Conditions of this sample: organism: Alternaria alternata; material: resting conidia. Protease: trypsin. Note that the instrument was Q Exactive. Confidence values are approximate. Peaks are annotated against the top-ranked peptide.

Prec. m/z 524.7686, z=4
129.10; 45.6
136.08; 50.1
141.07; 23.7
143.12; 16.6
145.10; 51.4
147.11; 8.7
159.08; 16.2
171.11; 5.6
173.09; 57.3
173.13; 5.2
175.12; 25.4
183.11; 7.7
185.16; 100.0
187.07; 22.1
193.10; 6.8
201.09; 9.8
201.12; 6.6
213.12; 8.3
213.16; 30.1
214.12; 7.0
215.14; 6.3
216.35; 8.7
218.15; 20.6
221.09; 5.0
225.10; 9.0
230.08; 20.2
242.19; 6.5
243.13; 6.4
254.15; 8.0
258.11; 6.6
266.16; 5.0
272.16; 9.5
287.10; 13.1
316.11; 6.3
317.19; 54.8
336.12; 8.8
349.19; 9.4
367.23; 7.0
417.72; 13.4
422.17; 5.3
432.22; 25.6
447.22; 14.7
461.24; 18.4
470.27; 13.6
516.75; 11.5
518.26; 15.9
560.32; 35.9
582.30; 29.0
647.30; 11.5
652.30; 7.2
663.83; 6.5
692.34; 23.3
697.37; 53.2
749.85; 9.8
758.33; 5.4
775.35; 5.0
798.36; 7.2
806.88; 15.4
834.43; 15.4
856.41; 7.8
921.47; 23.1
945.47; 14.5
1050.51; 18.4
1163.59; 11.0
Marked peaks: 175.12 (y1), 317.19 (y3), 432.22 (y4), 560.32 (y5), 697.37 (y6), 349.19 (y6++), 834.43 (y7), 417.72 (y7++), 921.47 (y8), 461.24 (y8++), 1050.51 (y9), 1163.59 (y10), 582.30 (y10++), 663.83 (y11++), 692.34 (y12++), 749.85 (y13++), 806.88 (y14++), 856.41 (y15++), 213.16 (b2), 516.75 (y9-H2O++), 798.36 (y14-NH3++), 367.23 (b4-H2O), 185.16 (a2), 143.12 (internal AV-CO), 145.10 (internal TA-CO), 159.08 (internal DA-CO), 171.11 (internal AV), 173.09 (internal TA), 173.13 (internal VT-CO), 183.11 (internal VT-H2O), 187.07 (internal DA), 193.10 (internal GY-CO), 201.12 (internal VT), 214.12 (internal VN), 215.14 (internal LE-CO), 221.09 (internal GY), 225.10 (internal SH), 230.08 (internal ND), 243.13 (internal LE), 254.15 (internal VTA-H2O), 258.11 (internal DAA), 266.16 (internal HK), 272.16 (internal VTA), 287.10 (internal NDG), 136.08 (Y immonium)
Shortlist:
1) LVTAVNDGYLESHHKDAAR 0.99
Modified residues: none; Chemical formula: C90H142N28O30; Theoretical neutral mass: 2095.0447 Da; Mass error: +0.3 ppm; Matched intensity: 79%; Cleavages seen: 15 of 18; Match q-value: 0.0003; Protein match: 60S ribosomal protein L8 (AA0117_g6787, A0A177D7N9); Protein positions: 218-236